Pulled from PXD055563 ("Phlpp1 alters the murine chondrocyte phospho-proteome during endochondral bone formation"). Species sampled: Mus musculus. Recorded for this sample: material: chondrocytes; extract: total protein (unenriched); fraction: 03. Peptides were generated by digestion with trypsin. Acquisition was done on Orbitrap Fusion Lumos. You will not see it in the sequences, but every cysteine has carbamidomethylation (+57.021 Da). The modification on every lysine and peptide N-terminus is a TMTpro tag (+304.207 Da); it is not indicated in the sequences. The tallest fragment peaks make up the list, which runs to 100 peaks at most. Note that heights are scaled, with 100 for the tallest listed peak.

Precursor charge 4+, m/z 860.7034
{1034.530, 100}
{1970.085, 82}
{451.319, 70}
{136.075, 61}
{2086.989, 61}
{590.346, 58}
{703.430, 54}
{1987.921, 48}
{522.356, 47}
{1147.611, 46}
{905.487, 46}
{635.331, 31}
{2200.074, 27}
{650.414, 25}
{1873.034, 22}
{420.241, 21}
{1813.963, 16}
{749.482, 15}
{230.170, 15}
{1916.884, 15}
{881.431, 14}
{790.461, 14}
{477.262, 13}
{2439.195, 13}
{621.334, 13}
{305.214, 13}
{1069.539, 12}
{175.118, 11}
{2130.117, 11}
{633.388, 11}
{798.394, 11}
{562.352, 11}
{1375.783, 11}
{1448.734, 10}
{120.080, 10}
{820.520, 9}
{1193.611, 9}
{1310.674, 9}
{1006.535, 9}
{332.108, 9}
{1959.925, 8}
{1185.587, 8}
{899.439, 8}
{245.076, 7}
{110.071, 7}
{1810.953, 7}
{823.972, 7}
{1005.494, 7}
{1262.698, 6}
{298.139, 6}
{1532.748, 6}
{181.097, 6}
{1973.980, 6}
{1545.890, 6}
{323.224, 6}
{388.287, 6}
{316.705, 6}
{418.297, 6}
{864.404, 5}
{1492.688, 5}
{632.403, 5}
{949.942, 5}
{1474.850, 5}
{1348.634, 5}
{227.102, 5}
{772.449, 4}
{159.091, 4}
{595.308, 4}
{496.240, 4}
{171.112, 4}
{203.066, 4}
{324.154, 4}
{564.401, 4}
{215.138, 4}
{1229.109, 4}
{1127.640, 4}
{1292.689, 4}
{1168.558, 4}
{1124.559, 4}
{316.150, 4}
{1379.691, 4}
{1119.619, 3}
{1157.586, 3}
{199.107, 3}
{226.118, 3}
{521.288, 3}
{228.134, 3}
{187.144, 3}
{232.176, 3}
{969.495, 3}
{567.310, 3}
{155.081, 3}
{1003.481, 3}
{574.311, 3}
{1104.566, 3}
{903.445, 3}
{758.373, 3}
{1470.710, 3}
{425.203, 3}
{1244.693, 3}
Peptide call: DGILSDEIYCPPETAVLLGSYAVQAK plus a sodium ion in place of a proton (+21.982 Da), site not determined (90%)
Taxon: Mus musculus
Precursor neutral mass: 3438.784 Da
What each peak is: 451.319 is y1; 522.356 is y2; 650.414 is y3; 749.482 is y4; 820.520 is y5; 1127.640 is y8; 1873.034 is y15; 1970.085 is y16; 2130.117 is y17; 420.241 is b1; 477.262 is b2; 590.346 is b3; 703.430 is b4; 790.461 is b5; 905.487 is b6; 1034.530 is b7; 1147.611 is b8; 1310.674 is b9; 1470.710 is b10; 1916.884 is b14; 1987.921 is b15; 2086.989 is b16; 2200.074 is b17; 632.403 is y3-H2O; 633.388 is y3-NH3; 772.449 is b5-H2O; 2439.195 is b20-H2O; 562.352 is a3; 1006.535 is a7; 1119.619 is a8; 1959.925 is a15; 171.112 is internal GI; 203.066 is internal SD; 228.134 is internal VQ; 245.076 is internal DE; 298.139 is internal LSD-H2O; 316.150 is internal LSD; 332.108 is internal SDE; 136.075 is imm. Y; 305.214 is tag ion